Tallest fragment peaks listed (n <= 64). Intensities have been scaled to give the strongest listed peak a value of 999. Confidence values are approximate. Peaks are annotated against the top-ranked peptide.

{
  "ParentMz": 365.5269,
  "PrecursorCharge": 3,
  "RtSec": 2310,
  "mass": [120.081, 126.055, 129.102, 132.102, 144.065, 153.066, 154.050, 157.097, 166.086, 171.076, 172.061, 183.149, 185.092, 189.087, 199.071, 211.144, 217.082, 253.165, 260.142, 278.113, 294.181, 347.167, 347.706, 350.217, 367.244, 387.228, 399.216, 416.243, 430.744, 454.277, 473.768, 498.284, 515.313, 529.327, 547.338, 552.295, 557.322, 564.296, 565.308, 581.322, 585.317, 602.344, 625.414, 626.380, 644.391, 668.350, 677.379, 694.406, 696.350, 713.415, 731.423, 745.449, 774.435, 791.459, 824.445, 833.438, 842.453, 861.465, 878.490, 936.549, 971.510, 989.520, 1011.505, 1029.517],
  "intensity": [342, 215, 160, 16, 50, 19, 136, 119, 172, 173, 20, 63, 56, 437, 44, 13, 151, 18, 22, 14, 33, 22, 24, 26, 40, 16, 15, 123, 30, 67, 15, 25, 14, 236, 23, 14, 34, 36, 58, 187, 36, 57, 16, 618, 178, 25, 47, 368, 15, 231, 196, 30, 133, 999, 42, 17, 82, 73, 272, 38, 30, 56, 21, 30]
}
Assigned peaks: y1 +F 166.086, y2 +K 294.181, y4 +RM 581.322, y5 +I 694.406, y5(2+) 347.706, y6 +P 791.459, y7 +S 878.490, b2 +SE 217.082, y4-17 564.296, y5-17 677.379, y6-17 774.435, y7-17 861.465, y7-18(2+) 430.744, y8-18 989.520, b2-18 199.071, a2 189.087, internal-SP-28 157.097, internal-PI-28 183.149, internal-SP 185.092, internal-PI 211.144, internal-MK 260.142, internal-PIR 367.244, internal-RMK 416.243, internal-SPIR 454.277, internal-PIRM 498.284, internal-IRMK 529.327, internal-PIRMK 626.380, immonium F 120.081
Sequence: SESPIRMKF [0.99]
Mass error: -0.1 ppm; Explained intensity: 69%; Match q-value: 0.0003; From protein: ATPase family AAA domain-containing protein 5 (ATAD5, Q96QE3); Precursor neutral mass: 1093.559 Da; Stretches of unproven order: S1-E2, R6-M7

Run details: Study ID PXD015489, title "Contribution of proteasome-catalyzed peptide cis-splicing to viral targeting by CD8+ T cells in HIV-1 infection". Sample species: Homo sapiens. Sample details: strain: C8166; material: T cell line cells; treatment: uninfected; extract: HLA class I-bound peptides (W6/32 immunoprecipitation). A protease was not used on the sample before the peptides were measured. Instrument: Orbitrap Fusion Lumos.